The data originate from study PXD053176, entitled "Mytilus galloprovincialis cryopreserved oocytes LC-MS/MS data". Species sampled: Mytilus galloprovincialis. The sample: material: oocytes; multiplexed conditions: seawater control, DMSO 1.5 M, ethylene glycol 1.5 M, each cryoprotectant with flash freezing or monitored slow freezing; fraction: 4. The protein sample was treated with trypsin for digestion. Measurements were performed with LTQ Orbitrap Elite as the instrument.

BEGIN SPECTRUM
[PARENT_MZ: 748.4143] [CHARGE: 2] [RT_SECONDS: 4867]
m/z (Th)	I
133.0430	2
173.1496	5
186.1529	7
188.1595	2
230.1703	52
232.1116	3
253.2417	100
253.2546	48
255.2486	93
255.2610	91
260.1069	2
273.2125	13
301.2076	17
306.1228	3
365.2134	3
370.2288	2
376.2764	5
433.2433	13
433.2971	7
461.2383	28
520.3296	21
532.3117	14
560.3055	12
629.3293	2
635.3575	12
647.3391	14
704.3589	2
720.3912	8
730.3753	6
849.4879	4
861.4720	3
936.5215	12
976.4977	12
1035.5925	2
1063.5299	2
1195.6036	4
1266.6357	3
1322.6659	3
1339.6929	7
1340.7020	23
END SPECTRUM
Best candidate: [TMT6plex]-AC[Carbamidomethyl]VSTIDSGK[TMT6plex]
Probability correct: 99%
Other possibilities: n/a
Modifications: a TMT 6/10/11-plex tag on the N-terminus, carbamidomethylation on C2 and a TMT 6/10/11-plex tag on K10 | Error: +1.5 ppm | Matched intensity: 38% | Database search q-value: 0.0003 | Residues whose order the peaks leave open: T5-I6
Ions assigned:
m/z 133.0430: C(cam) immonium
m/z 230.1703: whole tag
m/z 273.2125: a(1)
m/z 301.2076: b(1)
m/z 376.2764: y(1)
m/z 433.2433: a(2)
m/z 433.2971: y(2)
m/z 461.2383: b(2)
m/z 520.3296: y(3)
m/z 532.3117: a(3)
m/z 560.3055: b(3)
m/z 629.3293: b(4)-H2O
m/z 635.3575: y(4)
m/z 647.3391: b(4)
m/z 730.3753: b(5)-H2O
m/z 849.4879: y(6)
m/z 861.4720: b(6)
m/z 936.5215: y(7)
m/z 976.4977: b(7)
m/z 1035.5925: y(8)
m/z 1063.5299: b(8)